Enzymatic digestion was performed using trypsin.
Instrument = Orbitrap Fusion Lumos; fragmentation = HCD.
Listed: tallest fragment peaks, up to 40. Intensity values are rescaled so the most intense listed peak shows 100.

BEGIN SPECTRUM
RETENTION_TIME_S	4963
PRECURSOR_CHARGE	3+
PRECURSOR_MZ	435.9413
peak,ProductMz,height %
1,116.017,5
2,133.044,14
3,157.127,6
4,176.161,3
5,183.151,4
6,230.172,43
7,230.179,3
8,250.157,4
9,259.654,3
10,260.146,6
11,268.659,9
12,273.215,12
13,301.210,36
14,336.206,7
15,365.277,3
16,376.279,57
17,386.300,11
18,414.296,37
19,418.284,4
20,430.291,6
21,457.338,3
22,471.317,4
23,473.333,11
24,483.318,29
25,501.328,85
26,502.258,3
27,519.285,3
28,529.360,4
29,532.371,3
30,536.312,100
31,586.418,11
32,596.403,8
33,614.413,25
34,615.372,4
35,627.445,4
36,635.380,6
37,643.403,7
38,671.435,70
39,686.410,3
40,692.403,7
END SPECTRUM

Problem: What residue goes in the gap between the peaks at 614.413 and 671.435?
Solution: The residue matching the gap of 57.022 is glycine (G), residue mass 57.021.

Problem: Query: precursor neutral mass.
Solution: Take the m/z, subtract 1.00728, multiply what remains by 3, and you get 1304.802 Da.

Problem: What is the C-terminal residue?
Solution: The residue is lysine (K).

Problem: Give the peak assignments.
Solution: 376.279 y1; 536.312 y2; 268.659 y2++; 635.380 y3; 692.403 y4; 301.210 b1; 414.296 b2; 501.328 b3; 614.413 b4; 671.435 b5; 519.285 y2-NH3; 260.146 y2-NH3++; 483.318 b3-H2O; 596.403 b4-H2O; 273.215 a1; 386.300 a2; 473.333 a3; 586.418 a4; 133.044 immonium C(cam); 230.172 tag ion

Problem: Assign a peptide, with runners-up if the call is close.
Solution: [TMT6plex]-AISLGVC[Carbamidomethyl]K[TMT6plex]
Estimated probability: 0.99
Other possibilities: n/a

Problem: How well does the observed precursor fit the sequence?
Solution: Referenced to the computed m/z of 435.9370, the error is +9.9 ppm.